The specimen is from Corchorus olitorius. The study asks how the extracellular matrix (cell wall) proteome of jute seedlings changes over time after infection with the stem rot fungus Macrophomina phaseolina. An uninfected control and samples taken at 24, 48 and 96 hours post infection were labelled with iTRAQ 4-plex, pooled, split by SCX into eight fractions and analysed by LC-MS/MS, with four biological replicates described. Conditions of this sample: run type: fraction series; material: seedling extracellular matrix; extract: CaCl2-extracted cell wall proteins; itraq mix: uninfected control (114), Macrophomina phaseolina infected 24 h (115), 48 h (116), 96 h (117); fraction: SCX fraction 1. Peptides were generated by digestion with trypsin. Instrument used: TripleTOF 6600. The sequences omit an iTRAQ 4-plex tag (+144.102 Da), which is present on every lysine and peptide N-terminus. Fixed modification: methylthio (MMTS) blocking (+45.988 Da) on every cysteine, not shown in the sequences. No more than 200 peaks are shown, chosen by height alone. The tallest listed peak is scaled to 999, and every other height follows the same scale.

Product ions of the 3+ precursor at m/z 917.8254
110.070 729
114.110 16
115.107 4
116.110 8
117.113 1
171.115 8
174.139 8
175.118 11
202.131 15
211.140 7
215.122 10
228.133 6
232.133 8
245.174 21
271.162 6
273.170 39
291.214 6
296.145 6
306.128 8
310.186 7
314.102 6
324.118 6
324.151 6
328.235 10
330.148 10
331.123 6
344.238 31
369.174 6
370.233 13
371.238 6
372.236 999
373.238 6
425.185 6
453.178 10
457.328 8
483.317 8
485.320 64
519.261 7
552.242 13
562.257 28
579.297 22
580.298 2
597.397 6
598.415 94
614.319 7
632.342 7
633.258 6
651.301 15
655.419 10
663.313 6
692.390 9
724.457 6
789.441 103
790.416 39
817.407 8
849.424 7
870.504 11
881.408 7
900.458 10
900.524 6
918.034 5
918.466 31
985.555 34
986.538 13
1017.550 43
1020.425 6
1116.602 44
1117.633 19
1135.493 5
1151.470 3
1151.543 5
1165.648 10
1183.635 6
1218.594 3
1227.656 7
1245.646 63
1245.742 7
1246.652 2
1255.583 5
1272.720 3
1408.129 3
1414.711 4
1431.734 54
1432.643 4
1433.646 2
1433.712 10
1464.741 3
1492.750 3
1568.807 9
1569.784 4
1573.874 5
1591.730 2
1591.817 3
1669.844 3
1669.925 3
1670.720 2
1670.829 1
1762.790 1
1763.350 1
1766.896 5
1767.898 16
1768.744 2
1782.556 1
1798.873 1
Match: GAVILGSQDPTHWEVVEPLPSYGR
Assignment confidence: high
Next best: none
Chemical formula: C122[13C]3H191N32[15N]O37 | Theoretical neutral mass: 2750.4150 Da | Explained intensity: 85% | Bonds covered: 17 of 23 | From protein: Glycoside hydrolase, family 28 (COLO4_03674, A0A1R3KXQ2) | Position in protein: 103-126 | Residues whose order the peaks leave open: S7-Q8, V16-E17, P18-L19, P20-G23
Fragment matches:
110.070	H immonium
114.110	tag reporter
115.107	tag reporter
116.110	tag reporter
117.113	tag reporter
171.115	internal-AV
174.139	a1
175.118	y1
202.131	b1
245.174	a2
273.170	b2
331.123	internal-SQD
344.238	a3
372.236	b3
373.238	b3 isotope
457.328	a4
485.320	b4
562.257	y5-NH3
579.297	y5
580.298	y5 isotope
598.415	b5
614.319	y11-H2O(2+)
655.419	b6
724.457	b7-H2O
789.441	y7
870.504	b8
900.458	y8-H2O
985.555	b9
1017.550	y9
1116.602	y10
1165.648	b11-H2O
1183.635	b11
1227.656	y11-H2O
1245.646	y11
1246.652	y11 isotope
1414.711	y12-NH3
1431.734	y12
1568.807	y13
1669.844	y14
1766.896	y15